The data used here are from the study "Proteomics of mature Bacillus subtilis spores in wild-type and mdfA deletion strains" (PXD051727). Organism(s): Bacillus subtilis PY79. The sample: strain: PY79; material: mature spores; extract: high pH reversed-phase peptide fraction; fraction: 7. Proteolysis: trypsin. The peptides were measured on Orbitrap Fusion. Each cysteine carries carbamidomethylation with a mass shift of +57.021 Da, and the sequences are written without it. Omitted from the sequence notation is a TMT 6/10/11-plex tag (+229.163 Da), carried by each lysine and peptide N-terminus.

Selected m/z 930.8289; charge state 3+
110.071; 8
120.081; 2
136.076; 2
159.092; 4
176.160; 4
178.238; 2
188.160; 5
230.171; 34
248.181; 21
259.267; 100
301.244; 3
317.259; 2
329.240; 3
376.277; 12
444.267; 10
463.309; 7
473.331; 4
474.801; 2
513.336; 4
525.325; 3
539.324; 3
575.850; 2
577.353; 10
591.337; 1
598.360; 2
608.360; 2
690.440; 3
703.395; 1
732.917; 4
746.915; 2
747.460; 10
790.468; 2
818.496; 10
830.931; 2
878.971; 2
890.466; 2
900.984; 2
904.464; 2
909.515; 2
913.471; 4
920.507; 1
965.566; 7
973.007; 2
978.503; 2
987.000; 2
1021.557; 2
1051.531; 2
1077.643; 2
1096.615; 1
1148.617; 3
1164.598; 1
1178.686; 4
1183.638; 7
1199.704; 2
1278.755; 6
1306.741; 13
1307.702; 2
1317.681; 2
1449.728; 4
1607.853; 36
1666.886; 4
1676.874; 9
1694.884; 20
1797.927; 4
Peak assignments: [(376.277, "y1"), (463.309, "y2"), (577.353, "y3"), (690.440, "y4"), (747.460, "y5"), (818.496, "y6"), (965.566, "y7"), (1096.615, "y8"), (1183.638, "y9"), (329.240, "b1"), (444.267, "b2"), (591.337, "b3"), (474.801, "b4^2"), (1077.643, "b5"), (539.324, "b5^2"), (1178.686, "b6"), (1306.741, "b7"), (746.915, "b8^2"), (1607.853, "b9"), (1694.884, "b10"), (913.471, "b11^2"), (987.000, "b12^2"), (1164.598, "b16^2"), (1676.874, "b10-H2O"), (904.464, "b11-H2O^2"), (301.244, "a1"), (1278.755, "a7"), (1666.886, "a10"), (120.081, "imm(F)"), (159.092, "imm(W)"), (230.171, "intact tag")]
Match: VDFKETQWDSMFAGLNSK
Probability: 99%
Not ruled out: nothing close
Modifications: only the fixed ones
Calculated mass: 2789.4667 Da
Matched intensity: 54%
Bonds covered: 17 of 17
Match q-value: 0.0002
From protein: L-cystine-binding protein TcyA (tcyA, P42199)
Protein positions: 87-104
Species: Bacillus subtilis
Measured neutral mass: 2789.465 Da